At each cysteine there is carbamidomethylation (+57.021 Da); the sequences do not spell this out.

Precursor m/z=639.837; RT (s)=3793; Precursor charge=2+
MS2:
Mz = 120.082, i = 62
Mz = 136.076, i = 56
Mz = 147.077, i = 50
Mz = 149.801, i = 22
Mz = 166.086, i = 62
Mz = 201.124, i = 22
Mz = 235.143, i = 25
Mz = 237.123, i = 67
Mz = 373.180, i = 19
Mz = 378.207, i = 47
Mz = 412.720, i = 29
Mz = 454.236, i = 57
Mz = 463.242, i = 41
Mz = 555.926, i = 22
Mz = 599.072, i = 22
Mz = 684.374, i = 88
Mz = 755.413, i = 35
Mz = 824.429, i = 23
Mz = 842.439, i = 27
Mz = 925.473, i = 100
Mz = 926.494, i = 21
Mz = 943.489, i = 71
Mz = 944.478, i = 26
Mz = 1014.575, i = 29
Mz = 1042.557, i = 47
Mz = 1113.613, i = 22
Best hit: RELDGLASTVAF
Probability: 99%
Modified residues: none
Matched intensity: 66%
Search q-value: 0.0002
Taxon: Aspergillus oryzae
Measured neutral mass: 1277.659 Da
Marked peaks:
b9-H2O	925.473
b6	684.374
b9	943.489
y2	237.123
y1	166.086
imm(F)	120.082
b10	1042.557
b7++	378.207
b9-H2O++	463.242
b7	755.413
b8-H2O++	412.720
b8	842.439
b8-H2O	824.429
int TV	201.124

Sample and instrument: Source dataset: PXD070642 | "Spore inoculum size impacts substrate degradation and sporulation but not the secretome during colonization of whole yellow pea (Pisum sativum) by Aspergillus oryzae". Organisms in this study: Lathyrus oleraceus and Aspergillus oryzae RIB40. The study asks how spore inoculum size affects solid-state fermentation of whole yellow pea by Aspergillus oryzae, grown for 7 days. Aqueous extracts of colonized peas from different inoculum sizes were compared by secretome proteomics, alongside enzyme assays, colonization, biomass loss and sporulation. Sample conditions: material: aqueous extract of colonized pea; time: 7 days; medium: whole yellow pea (solid-state fermentation). Proteolytic enzyme: trypsin. MS/MS acquired on Orbitrap Exploris 480.